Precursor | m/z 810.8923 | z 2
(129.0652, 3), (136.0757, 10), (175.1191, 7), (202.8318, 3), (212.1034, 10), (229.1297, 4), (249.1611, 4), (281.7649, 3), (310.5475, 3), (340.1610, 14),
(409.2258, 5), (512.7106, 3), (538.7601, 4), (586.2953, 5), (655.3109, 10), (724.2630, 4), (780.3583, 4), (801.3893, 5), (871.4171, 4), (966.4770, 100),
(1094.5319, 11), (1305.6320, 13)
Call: LSDPNQPNAQFYAR
Conf.: 90%
Alternative assignments: n/a
Precursor neutral mass: 1619.770 Da | Stretches of unproven order: L1-D3, P4-N5, P7-F11, Y12-A13
Annotation:
| m/z | ion |
|---|---|
| 136.08 | imm(Y) |
| 175.12 | y1 |
| 212.10 | int PN |
| 229.13 | y2-NH3 |
| 340.16 | int PNQ |
| 409.23 | y3 |
| 655.31 | b6 |
| 966.48 | y8 |
| 1094.53 | y9 |
| 1305.63 | y11 |

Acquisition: Taxonomy: Pseudomonas aeruginosa BWHPSA046. The sample: strain: PAO1; material: total cell lysate; extract: streptavidin enrichment of desthiobiotin-clicked proteins. Protease: trypsin. The instrument used was Q Exactive Plus. Charge deconvolution was applied to those fragments whose charge was readable.